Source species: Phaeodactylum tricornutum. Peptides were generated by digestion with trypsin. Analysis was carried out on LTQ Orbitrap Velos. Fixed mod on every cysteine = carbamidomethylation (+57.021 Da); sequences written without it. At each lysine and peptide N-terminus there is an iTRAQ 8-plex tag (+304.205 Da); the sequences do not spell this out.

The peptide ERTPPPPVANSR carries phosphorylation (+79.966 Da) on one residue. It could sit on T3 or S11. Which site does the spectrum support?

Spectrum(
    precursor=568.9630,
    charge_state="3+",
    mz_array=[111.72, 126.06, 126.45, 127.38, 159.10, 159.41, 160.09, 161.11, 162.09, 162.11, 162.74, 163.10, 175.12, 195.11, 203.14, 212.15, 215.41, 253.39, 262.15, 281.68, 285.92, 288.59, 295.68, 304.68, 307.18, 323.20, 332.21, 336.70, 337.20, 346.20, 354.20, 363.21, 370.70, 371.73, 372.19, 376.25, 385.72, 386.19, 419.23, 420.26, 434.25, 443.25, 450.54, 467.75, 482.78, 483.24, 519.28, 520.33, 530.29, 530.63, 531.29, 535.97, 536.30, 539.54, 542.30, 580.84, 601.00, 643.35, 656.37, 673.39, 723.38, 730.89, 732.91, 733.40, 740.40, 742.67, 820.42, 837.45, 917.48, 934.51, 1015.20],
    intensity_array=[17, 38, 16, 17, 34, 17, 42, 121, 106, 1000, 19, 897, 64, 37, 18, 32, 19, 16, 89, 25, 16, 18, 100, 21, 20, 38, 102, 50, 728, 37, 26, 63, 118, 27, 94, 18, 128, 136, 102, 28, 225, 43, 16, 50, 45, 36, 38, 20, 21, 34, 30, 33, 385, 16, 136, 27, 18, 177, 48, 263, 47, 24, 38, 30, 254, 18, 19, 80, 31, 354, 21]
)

The site is T3, and the peptide is written ERT(ph)PPPPVANSR. The ion evidence from y6 at 643.35, y7 at 740.40 and y9 at 934.51 matches a modified T3 and not a modification on S11.

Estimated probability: 99%
Peaks accounted for: y1 at 175.12, y2 at 262.15, y6 at 643.35, y7 at 740.40, y7^2 at 370.70, y8 at 837.45, y8^2 at 419.23, y9 at 934.51, y9^2 at 467.75, b1 at 434.25, b2^2 at 295.68, b3^2 at 386.19, b5^2 at 483.24, y7-NH3 at 723.38, y8-NH3 at 820.42, y9-NH3 at 917.48, b3-H3PO4 at 673.39, b3-H3PO4^2 at 337.20, b4-H3PO4^2 at 385.72, b6-H3PO4^2 at 482.78, b8-H3PO4^2 at 580.84, p-H3PO4^3 at 536.30, int PP at 195.11, int VANS at 372.19